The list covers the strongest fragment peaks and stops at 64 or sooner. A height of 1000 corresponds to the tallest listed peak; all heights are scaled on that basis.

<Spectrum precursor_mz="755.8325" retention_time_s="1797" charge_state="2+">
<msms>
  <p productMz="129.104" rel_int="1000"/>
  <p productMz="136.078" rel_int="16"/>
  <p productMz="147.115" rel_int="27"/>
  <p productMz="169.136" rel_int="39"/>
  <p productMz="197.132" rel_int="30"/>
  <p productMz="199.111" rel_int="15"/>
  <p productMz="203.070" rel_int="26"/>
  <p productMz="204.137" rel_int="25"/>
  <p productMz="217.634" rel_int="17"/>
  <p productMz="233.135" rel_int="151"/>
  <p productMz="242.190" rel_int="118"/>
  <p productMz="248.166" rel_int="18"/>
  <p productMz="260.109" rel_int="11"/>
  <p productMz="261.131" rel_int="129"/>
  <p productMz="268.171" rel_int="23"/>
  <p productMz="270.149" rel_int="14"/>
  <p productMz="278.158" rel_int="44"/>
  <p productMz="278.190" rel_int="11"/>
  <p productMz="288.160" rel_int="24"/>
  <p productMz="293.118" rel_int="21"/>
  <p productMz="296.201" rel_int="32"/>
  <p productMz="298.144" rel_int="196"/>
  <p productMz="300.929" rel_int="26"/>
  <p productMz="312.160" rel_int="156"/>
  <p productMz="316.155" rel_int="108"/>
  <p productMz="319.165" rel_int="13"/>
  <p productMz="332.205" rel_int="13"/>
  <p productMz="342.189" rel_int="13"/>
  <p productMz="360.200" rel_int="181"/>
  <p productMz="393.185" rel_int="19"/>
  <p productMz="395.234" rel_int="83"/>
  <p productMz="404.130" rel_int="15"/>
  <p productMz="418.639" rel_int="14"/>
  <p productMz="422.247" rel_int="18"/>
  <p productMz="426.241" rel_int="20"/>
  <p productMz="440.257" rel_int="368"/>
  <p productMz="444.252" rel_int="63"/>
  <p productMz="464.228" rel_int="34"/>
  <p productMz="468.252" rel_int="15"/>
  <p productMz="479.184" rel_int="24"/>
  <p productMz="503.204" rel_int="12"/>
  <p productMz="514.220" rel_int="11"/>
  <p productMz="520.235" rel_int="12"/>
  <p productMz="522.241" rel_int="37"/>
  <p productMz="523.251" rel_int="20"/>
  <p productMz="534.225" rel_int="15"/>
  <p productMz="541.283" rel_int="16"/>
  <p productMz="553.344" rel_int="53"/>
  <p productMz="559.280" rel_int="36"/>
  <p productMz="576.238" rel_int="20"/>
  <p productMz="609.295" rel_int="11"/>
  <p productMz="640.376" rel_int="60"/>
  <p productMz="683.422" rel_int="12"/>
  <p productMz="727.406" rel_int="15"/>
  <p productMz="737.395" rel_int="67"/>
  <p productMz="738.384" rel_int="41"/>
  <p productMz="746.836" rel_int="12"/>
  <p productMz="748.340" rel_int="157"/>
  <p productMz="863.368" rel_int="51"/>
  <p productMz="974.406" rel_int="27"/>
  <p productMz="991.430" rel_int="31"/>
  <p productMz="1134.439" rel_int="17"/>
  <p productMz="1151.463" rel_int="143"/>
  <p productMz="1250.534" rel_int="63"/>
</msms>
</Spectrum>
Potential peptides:
- M(+15.99)LVC(+57.02)QDPEC(+57.02)NTK (0.99)
Error: +16.0 ppm
Cleavages seen: 8 of 11
Protein: DNA topoisomerase 3 (topB, A0A2X0QJF9)
Residues: 620-631
Organism: Brochothrix thermosphacta
Neutral mass: 1509.650 Da
Residues the ladder does not order: M1-L2, P7-E8, C9-N10
Fragment ions: y1-H2O at 129.104; y1 at 147.115; b2-CH4SO at 197.132; a2 at 233.135; y2 at 248.166; b2 at 261.131; b3-CH4SO at 296.201; a3 at 332.205; b3-H2O at 342.189; b3 at 360.200; internal-C(+57.02)QD at 404.130; b4 at 520.235; y4 at 522.241; y9++ at 576.238; y6 at 748.340; y7 at 863.368; y8-NH3 at 974.406; y8 at 991.430; y9-NH3 at 1134.439; y9 at 1151.463; y10 at 1250.534

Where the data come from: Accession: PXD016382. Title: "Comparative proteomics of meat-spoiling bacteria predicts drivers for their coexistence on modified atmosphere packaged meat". Cleaved with trypsin. The mass spectrometer used was Q Exactive HF-X, with HCD as the fragmentation method.